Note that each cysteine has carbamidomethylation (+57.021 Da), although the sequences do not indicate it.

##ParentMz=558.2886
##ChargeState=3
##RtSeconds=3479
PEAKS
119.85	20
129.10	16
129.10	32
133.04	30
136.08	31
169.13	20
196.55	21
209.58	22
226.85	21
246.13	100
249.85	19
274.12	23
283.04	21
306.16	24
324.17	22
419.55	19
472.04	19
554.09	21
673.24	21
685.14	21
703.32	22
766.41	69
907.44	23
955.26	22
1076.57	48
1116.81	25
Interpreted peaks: y1-H2O (129.10) | a1 (133.04) | imm. Y (136.08) | a2 (246.13) | b2 (274.12) | int(VSH-H2O) (306.16) | int(VSH) (324.17) | y6 (766.41) | b8 (907.44) | y9 (1076.57)
Sequence: CLVSHPVNPPYYVK - low, 60%
Precursor neutral mass: 1671.844 Da

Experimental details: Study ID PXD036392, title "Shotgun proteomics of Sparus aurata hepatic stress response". The sample comes from Sparus aurata. Experimental condition: material: liver; trial: net handling; time: 45 days. The digest was prepared with trypsin. Instrument of acquisition: Q Exactive.